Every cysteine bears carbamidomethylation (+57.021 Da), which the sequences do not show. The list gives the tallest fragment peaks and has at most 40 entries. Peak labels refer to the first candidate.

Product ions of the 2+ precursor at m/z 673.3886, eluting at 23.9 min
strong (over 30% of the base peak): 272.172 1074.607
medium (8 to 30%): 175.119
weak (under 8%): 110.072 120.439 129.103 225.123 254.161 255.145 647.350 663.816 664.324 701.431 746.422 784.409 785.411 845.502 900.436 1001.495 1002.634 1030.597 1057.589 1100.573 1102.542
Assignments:
mz,ion
272.172,y2
1074.607,b10
175.119,y1
255.145,y2-NH3
1057.589,b10-NH3
254.161,y2-H2O
110.072,imm(H)
647.350,b6-NH3
845.502,b8-NH3
746.422,b7-NH3
ID: LRVHGTVVPDPR - 0.60; alternatively anything else - 0.40
Observed mass: 1344.763 Da

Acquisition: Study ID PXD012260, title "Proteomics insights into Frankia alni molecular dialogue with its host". The origin of the sample is Frankia alni ACN14a. Sample conditions: strain: ACN14a. Digestion of the proteins employed trypsin. The mass spectrometer used for acquisition was Q Exactive.